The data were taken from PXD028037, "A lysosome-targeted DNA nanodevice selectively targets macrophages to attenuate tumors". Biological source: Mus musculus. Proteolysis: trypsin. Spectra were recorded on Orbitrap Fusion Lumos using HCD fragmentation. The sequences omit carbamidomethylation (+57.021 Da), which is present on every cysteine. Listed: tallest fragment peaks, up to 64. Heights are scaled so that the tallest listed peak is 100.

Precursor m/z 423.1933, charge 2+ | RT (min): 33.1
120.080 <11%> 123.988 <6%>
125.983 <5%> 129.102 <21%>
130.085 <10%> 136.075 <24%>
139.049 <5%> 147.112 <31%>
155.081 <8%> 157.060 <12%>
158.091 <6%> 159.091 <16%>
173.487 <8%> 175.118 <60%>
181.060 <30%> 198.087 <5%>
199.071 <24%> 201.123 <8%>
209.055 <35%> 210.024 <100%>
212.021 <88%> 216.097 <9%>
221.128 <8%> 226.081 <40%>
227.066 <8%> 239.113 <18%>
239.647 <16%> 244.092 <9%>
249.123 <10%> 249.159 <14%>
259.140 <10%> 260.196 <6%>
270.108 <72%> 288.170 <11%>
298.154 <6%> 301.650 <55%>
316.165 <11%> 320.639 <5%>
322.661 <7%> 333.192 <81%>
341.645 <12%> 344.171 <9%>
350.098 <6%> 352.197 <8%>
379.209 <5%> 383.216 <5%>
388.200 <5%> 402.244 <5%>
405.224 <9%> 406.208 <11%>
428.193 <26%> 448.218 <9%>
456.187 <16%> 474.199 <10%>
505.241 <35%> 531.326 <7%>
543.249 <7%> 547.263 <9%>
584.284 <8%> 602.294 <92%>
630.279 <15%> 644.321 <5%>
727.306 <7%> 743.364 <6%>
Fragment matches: 147.11 y1 +K | 333.19 y2 +W | 448.22 y3 +D | 505.24 y4 +G | 602.29 y5 +P | 301.65 y5++ | 244.09 b2 +EN | 129.10 y1-H2O | 130.09 y1-NH3 | 316.17 y2-NH3 | 584.28 y5-H2O | 226.08 b2-H2O | 227.07 b2-NH3 | 216.10 a2 | 270.11 int PGD | 456.19 int PGDW | 159.09 imm(W)
Suggested sequence: ENPGDWK, probability 99%
Modified residues: none | Chemical formula: C37H52N10O13 | Calculated monoisotopic mass: 844.3715 Da | Error: +0.6 ppm | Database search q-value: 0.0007 | Source protein: Rho GTPase-activating protein 25 (Arhgap25, Q8BYW1) | Species: Mus musculus | Observed mass: 844.372 Da